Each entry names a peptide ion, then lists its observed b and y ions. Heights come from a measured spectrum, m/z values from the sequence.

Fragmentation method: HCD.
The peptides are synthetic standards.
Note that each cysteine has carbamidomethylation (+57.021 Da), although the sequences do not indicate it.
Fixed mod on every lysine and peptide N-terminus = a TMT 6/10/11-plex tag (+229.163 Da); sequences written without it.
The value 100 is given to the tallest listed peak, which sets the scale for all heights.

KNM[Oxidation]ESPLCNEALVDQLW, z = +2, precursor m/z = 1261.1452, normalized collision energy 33
205.097   7 = y1
318.181   9 = y2
446.240   1 = y3
587.428   8 = b1
701.471   5 = b2
717.878   8 = b8^2+
774.899   13 = b9^2+
839.421   56 = b10^2+
848.506   2 = b3
874.939   100 = b11^2+
931.481   73 = b12^2+
977.549   8 = b4
981.015   28 = b13^2+
1038.529   48 = b14^2+
1064.581   14 = b5
1102.558   23 = b15^2+
1159.100   7 = b16^2+
1274.718   5 = b7
1434.749   2 = b8
1548.792   1 = b9
1677.834   2 = b10
1748.871   1 = b11

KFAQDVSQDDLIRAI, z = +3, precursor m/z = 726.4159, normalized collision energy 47
132.102   3 = y1
203.139   3 = y2
294.218   20 = b1^2+
359.240   16 = y3
367.752   18 = b2^2+
403.270   15 = b3^2+
467.300   17 = b4^2+
472.324   25 = y4
524.813   100 = b5^2+
574.347   13 = b6^2+
585.408   40 = y5
587.428   12 = b1
617.863   5 = b7^2+
681.893   1 = b8^2+
700.435   19 = y6
734.497   4 = b2
739.406   4 = b9^2+
796.920   7 = b10^2+
805.534   3 = b3
815.462   3 = y7
933.592   2 = b4
943.521   2 = y8
1030.553   6 = y9
1048.619   6 = b5
1129.621   6 = y10
1147.688   1 = b6
1244.648   2 = y11

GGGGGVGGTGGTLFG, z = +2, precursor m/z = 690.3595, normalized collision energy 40
223.108   31 = y2
287.192   6 = b1
336.192   29 = y3
344.213   7 = b2
401.235   9 = b3
458.256   14 = b4
515.278   78 = b5
614.346   100 = b6
671.367   62 = b7
728.389   62 = b8
829.437   26 = b9
886.458   14 = b10
943.479   22 = b11
1044.527   16 = b12

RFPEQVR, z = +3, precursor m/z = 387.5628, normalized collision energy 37
175.119   100 = y1
193.639   79 = b1^2+
267.173   14 = b2^2+
274.187   39 = y2
314.674   19 = y5^2+
380.221   56 = b4^2+
402.246   65 = y3
444.250   47 = b5^2+
531.289   65 = y4
628.341   70 = y5
775.410   21 = y6

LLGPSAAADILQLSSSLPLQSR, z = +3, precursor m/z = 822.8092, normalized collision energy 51
175.119   35 = y1
262.151   18 = y2
343.254   91 = b1
390.210   8 = y3
456.338   78 = b2
503.294   6 = y4
513.360   94 = b3
600.346   47 = y5
610.413   4 = b4
697.445   61 = b5
713.430   8 = y6
768.482   80 = b6
800.462   10 = y7
839.519   29 = b7
887.495   10 = y8
910.556   12 = b8
974.527   16 = y9
1025.583   100 = b9
1087.611   9 = y10
1138.667   6 = b10
1215.669   3 = y11

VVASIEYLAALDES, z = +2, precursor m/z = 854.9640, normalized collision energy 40
329.239   15 = b1
428.307   15 = b2
499.344   16 = b3
586.376   36 = b4
699.460   25 = b5
828.503   100 = b6
991.566   28 = b7
1104.650   3 = b8
1175.687   1 = b9

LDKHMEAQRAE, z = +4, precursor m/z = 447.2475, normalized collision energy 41
148.060   3 = y1
219.098   3 = y2
318.204   6 = b4^3+
343.254   10 = b1
375.199   5 = y3
404.899   4 = b6^3+
408.273   100 = b3^2+
428.578   2 = b7^3+
458.281   63 = b2
476.803   50 = b4^2+
486.222   6 = y8^2+
503.257   10 = y4
542.323   3 = b5^2+
574.294   38 = y5
606.844   2 = b6^2+
642.363   1 = b7^2+
703.337   25 = y6
834.377   10 = y7

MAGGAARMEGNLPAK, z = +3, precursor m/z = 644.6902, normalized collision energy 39
272.686   17 = y3^2+
361.211   29 = b1
376.276   45 = y1
386.250   5 = y5^2+
422.737   17 = b7^2+
432.248   13 = b2
447.313   20 = y2
488.257   2 = b8^2+
489.269   6 = b3
544.366   100 = y3
546.291   10 = b4
552.778   13 = b9^2+
581.289   3 = b10^2+
617.328   27 = b5
622.853   2 = y9^2+
638.310   29 = b11^2+
657.450   11 = y4
688.365   14 = b6
693.890   1 = y11^2+
694.852   12 = b12^2+
722.401   2 = y12^2+
743.379   5 = b13^2+
750.911   9 = y13^2+
771.493   3 = y5
778.897   4 = b14^2+
786.430   19 = y14^2+
828.514   11 = y6
957.557   3 = y7
1088.597   3 = y8
1104.549   1 = b9
1161.571   1 = b10
1275.614   3 = b11
1388.698   2 = b12

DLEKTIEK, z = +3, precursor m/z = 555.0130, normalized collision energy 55
345.197   100 = b1
376.276   23 = y1
458.281   21 = b2
472.794   2 = b4^2+
505.318   11 = y2
587.324   24 = b3
618.402   5 = y3
719.450   3 = y4

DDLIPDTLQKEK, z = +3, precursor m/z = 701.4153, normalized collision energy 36
345.197   22 = b1
376.276   26 = y1
431.792   9 = y3^2+
460.224   88 = b2
495.821   15 = y4^2+
505.318   17 = y2
552.363   9 = y5^2+
573.308   78 = b3
602.887   87 = y6^2+
660.400   4 = y7^2+
686.392   100 = b4
708.927   91 = y8^2+
765.469   13 = y9^2+
783.445   1 = b5
799.464   8 = b10^2+
822.011   17 = y10^2+
862.576   12 = y3
863.985   10 = b11^2+
879.524   8 = y11^2+
898.472   37 = b6
990.635   9 = y4
999.520   6 = b7
1112.604   3 = b8
1204.767   3 = y6
1240.662   3 = b9
1319.793   2 = y7
1416.846   23 = y8

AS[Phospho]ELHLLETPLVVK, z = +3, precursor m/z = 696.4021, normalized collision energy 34
376.276   53 = y1
392.778   9 = y5^2+
424.199   100 = b5^2+
475.344   48 = y2
480.741   55 = b6^2+
537.283   22 = b7^2+
574.413   34 = y3
601.805   33 = b8^2+
652.328   9 = b9^2+
687.497   12 = y4
710.332   15 = b4
784.549   76 = y5
847.391   11 = b5
1014.640   17 = y7
1127.724   10 = y8

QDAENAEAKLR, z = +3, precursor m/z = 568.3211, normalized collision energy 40
175.119   97 = y1
288.203   11 = y2
323.234   2 = y3^2+
358.229   32 = b1
358.753   42 = y4^2+
423.274   4 = y5^2+
458.793   9 = y6^2+
473.256   100 = b2
515.814   26 = y7^2+
544.293   51 = b3
580.335   7 = y8^2+
615.854   43 = y9^2+
645.461   5 = y3
673.335   68 = b4
708.380   20 = b9^2+
716.498   16 = y4
764.922   27 = b10^2+
787.378   50 = b5
845.541   12 = y5
858.415   19 = b6
916.578   12 = y6
987.458   19 = b7
1030.621   14 = y7
1159.663   9 = y8
1230.700   8 = y9
1345.727   13 = y10

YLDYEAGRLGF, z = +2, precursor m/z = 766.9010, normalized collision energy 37
166.086   9 = y1
223.108   8 = y2
336.192   3 = y3
393.234   40 = b1
492.293   3 = y4
506.318   16 = b2
549.314   4 = y5
599.309   22 = b8^2+
620.352   43 = y6
621.345   100 = b3
655.851   2 = b9^2+
684.361   6 = b10^2+
749.394   9 = y7
784.408   26 = b4
912.457   96 = y8
913.450   74 = b5
984.488   13 = b6
1027.484   21 = y9
1041.509   11 = b7
1140.568   26 = y10

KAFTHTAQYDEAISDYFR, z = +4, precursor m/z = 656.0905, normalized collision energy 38
175.119   53 = y1
294.218   5 = b1^2+
322.187   13 = y2
329.736   6 = b2^2+
348.552   39 = b5^3+
382.234   59 = b6^3+
403.270   28 = b3^2+
405.913   33 = b7^3+
448.599   57 = b8^3+
453.794   83 = b4^2+
485.251   100 = y3
502.954   7 = b9^3+
522.324   96 = b5^2+
541.296   59 = b10^3+
572.848   58 = b6^2+
584.310   7 = b11^3+
587.428   6 = b1
600.278   22 = y4
607.989   2 = b12^3+
608.366   60 = b7^2+
672.395   41 = b8^2+
687.310   99 = y5
753.927   5 = b9^2+
800.394   43 = y6
805.534   6 = b3
811.441   22 = b10^2+
871.431   31 = y7
875.962   7 = b11^2+
906.581   8 = b4
911.480   3 = b12^2+
1000.473   21 = y8
1115.500   19 = y9
1278.564   10 = y10
1406.622   2 = y11